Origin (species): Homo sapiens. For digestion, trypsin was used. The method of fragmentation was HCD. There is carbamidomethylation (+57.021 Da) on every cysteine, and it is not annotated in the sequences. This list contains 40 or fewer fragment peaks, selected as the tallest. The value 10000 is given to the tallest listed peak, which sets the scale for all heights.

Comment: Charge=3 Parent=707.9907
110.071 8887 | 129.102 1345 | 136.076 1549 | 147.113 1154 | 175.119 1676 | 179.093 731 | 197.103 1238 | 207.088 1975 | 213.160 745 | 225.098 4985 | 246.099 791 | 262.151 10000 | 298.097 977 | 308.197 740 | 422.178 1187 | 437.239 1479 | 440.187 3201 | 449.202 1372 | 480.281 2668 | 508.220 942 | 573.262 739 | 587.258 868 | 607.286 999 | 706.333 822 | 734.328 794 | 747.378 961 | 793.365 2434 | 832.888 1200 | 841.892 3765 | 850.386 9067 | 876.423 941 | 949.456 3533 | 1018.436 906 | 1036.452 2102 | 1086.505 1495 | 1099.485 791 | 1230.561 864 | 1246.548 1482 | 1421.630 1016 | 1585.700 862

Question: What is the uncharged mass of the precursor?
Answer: From (m/z − 1.00728) × 3 we get 2120.950 Da.

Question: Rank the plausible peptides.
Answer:
* HSTNPPLECHVGWVMDSR, 0.99

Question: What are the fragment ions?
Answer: imm(H) 110.071, y1 175.119, a2 197.103, b2-H2O 207.088, b2 225.098, y4-NH3(2+) 246.099, y2 262.151, int(CH) 298.097, int(PPL) 308.197, b4-H2O 422.178, int(PPLE) 437.239, b4 440.187, y4 508.220, b10(2+) 587.258, y5 607.286, int(PPLECH) 734.328, b7 747.378, y6 793.365, y14-H2O(2+) 832.888, y14(2+) 841.892, y7 850.386, b8 876.423, y8 949.456, b9-H2O 1018.436, b9 1036.452, y9 1086.505, y10 1246.548

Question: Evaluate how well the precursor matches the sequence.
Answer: A theoretical m/z of 707.9913 puts the error at -0.8 ppm.